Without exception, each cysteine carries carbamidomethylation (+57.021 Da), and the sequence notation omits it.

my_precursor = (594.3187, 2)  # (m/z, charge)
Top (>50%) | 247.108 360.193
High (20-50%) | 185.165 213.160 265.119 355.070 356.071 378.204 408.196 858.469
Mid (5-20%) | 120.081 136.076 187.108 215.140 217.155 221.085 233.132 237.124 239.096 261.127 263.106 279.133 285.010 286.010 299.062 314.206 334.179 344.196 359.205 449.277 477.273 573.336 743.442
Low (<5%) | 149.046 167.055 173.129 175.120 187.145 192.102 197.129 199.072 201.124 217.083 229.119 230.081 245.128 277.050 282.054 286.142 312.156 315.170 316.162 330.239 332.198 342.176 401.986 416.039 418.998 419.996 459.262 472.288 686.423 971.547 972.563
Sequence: ESIDGLTIPSR (confidence 0.99)
PTMs: none; Chemical formula: C50H86N14O19; Theoretical neutral mass: 1186.6194 Da; Error: +2.9 ppm; Share of listed intensity explained: 16%; Backbone bonds with an ion: 8 of 10; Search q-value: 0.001; Protein: Isoleucine--tRNA ligase, cytoplasmic (iars1, A0A8N7UZX0); Species: Danio rerio
Fragment assignments:
y(1)	175.120
b(2)-H2O	199.072
b(2)	217.083
y(2)-NH3	245.128
b(3)-H2O	312.156
y(3)-NH3	342.176
y(3)	359.205
y(4)	472.288
y(9)-H2O(2+)	477.273
y(5)	573.336
y(6)	686.423
y(7)	743.442
y(8)	858.469
y(9)	971.547

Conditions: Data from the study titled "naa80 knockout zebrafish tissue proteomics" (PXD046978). Sample origin: Danio rerio. Experimental condition: material: gut; genotype: wild type. The protease used was trypsin. Acquired on Orbitrap Exploris 480 with HCD.